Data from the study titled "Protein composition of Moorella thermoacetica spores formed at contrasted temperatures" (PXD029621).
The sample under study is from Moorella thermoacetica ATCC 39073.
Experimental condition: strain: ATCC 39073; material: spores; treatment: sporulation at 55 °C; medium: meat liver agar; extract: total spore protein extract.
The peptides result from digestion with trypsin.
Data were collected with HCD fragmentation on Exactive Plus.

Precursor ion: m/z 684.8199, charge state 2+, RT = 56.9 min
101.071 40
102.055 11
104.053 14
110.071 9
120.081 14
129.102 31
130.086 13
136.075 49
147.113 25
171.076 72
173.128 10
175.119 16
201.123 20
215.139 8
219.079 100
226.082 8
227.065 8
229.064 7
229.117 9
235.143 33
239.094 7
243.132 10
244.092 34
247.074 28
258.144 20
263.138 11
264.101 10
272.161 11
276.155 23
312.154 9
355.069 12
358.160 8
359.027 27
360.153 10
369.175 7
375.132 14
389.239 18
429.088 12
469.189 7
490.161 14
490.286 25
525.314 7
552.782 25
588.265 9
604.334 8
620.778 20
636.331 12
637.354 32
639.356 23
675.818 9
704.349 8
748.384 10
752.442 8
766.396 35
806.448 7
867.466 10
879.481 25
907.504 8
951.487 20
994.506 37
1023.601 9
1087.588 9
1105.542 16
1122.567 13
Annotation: y1+ 147.113 | y2+ 276.155 | y3+ 389.239 | y4+ 490.286 | y5+ 637.354 | y6+ 766.396 | y7+ 879.481 | y8+ 994.506 | y9+ 1122.567 | b2+ 247.074 | b3+ 375.132 | b4+ 490.161 | y1-H2O+ 129.102 | y1-NH3+ 130.086 | y2-H2O+ 258.144 | y6-H2O+ 748.384 | y9-NH3+ 1105.542 | y9-H2O++ 552.782 | b2-H2O+ 229.064 | a2+ 219.079 | parent-H2O++ 675.818 | int DI-CO 201.123 | int TI 215.139 | int DI 229.117 | int IE 243.132 | int QD 244.092 | int DIE 358.160 | imm. Q 101.071 | imm. E 102.055 | imm. M 104.053 | imm. F 120.081
Rank 1: DMQDIEFTIEK
Match probability: 0.99
Lower-ranked matches: n/a
Modified residues: none | Formula: C59H93N13O22S | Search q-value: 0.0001 | Precursor neutral mass: 1367.625 Da | Residues the ladder does not order: D1-M2